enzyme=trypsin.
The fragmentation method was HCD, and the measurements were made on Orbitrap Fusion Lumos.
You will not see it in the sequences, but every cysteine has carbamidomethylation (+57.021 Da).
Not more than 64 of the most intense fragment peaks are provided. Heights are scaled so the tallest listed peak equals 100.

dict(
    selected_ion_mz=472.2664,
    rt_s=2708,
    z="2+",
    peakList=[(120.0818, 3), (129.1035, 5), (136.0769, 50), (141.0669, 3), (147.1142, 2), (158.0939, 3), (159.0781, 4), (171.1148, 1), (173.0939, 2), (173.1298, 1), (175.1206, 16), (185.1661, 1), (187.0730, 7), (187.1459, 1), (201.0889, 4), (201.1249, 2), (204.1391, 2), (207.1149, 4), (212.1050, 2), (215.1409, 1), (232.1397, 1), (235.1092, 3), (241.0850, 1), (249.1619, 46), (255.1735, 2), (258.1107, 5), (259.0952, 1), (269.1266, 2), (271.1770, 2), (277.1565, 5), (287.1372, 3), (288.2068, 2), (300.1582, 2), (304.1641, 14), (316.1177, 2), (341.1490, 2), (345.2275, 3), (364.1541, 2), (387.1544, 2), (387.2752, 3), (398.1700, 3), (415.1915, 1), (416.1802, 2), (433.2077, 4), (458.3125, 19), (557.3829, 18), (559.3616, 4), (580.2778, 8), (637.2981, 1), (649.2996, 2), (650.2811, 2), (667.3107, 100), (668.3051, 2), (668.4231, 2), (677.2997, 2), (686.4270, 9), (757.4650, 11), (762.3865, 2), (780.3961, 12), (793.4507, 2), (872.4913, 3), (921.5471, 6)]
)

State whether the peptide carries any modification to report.
No modifications to list.

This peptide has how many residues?
A total of 9 residues.

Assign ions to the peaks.
y4: 458.3125
y5: 557.3829
y1: 175.1206
y7: 757.4650
y6: 686.4270
b2: 187.0730
b3: 258.1107
a2: 159.0781
y1-NH3: 158.0939
y3: 387.2752
y8: 872.4913
y2: 288.2068
y2-NH3: 271.1770
int DAE: 316.1177
b4: 387.1544
int AEV: 300.1582

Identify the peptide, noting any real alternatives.
ADAEVAVLR
Confidence in the match: 99%
Likely interfering peptide: YISFEER/2 at m/z 472.23, with b2 277.1565, y2 304.1641, y3 433.2077, y4 580.2778, y5 667.3107, y6 780.3961